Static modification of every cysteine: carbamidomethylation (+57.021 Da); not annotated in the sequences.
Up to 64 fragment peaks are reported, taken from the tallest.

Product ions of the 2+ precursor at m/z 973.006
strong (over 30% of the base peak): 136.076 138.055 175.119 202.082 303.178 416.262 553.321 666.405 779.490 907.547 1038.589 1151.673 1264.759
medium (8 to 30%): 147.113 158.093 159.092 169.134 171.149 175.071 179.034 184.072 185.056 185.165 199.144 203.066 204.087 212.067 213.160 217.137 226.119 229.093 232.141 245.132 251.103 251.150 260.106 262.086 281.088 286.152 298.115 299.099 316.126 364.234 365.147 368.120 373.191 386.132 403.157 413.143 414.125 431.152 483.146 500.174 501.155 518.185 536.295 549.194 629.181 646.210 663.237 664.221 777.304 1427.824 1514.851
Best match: DSNNSYLIMQILHLQR
Confidence: 99%
Mods: none
Matched intensity: 78%
Cleavages seen: 13 of 15
Measured neutral mass: 1943.997 Da
Peak annotations:
y1: 175.119
y2: 303.178
y3: 416.262
y4: 553.321
y5: 666.405
y6: 779.490
y7: 907.547
y8: 1038.589
y9: 1151.673
y10: 1264.759
y11: 1427.824
y12: 1514.851
b2: 203.066
b4: 431.152
b5: 518.185
y1-NH3: 158.093
y2-NH3: 286.152
y4-NH3: 536.295
b2-H2O: 185.056
b3-H2O: 299.099
b4-H2O: 413.143
b4-NH3: 414.125
b5-H2O: 500.174
b5-NH3: 501.155
b6-H2O: 663.237
b6-NH3: 664.221
b7-NH3: 777.304
a2: 175.071
a4: 403.157
internal SN-H2O: 184.072
internal SN: 202.082
internal IM-CO: 217.137
internal NN: 229.093
internal IM: 245.132
internal SY: 251.103
internal LH: 251.150
internal MQ: 260.106
internal SNN-H2O: 298.115
internal SNN: 316.126
internal ILH: 364.234
internal NSY: 365.147
internal IMQ: 373.191
imm Y: 136.076

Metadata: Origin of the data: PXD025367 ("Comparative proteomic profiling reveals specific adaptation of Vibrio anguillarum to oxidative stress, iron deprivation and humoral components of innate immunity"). Peptides were generated by digestion with trypsin. Fragmentation: HCD; instrument: Q Exactive.